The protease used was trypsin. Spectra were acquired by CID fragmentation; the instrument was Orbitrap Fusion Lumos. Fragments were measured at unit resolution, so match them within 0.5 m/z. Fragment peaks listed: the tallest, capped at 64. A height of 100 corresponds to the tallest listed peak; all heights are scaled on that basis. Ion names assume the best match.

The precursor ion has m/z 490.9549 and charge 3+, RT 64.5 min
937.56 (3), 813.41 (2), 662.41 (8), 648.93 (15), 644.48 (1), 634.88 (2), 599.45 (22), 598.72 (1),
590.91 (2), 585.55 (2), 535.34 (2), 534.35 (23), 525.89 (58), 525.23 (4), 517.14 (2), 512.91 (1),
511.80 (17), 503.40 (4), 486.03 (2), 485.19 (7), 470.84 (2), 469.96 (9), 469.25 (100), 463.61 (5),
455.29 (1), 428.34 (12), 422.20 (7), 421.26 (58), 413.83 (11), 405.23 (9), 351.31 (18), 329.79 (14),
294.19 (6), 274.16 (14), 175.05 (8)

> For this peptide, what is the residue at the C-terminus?
Arginine, R.

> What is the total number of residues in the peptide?
It contains 8 residues.

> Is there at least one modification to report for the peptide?
Yes, it bears a TMT 6/10/11-plex tag on the N-terminus, a TMT 6/10/11-plex tag on K1 and trioxidation on C3.

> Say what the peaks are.
175.05 y1 +R, 274.16 y2 +V, 421.26 y3 +F, 534.35 y4 +I, 662.41 y5 +Q, 813.41 y6 +C(triox), 294.19 b1 2+ +(tmt)-K(tmt), 329.79 b2 2+ +A, 405.23 b3 2+ +C(triox), 937.56 b4 +Q, 469.25 b4 2+, 525.89 b5 2+ +I, 599.45 b6 2+ +F, 648.93 b7 2+ +V, 485.19 precursor-H2O 3+, 422.20 y3 isotope, 535.34 y4 isotope

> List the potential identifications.
(tmt)-K(tmt)AC(triox)QIFVR
Confidence: probable, 90%
Other contenders: nothing close

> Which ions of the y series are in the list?
y1, y2, y3, y4, y5 and y6.

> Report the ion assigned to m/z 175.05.
The signal at m/z 175.05 is annotated y1: the last residue (R), charge 1+.

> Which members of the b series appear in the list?
b1, b2, b3, b4, b5, b6 and b7.

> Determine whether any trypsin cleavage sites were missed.
Total missed: 1 (after K1).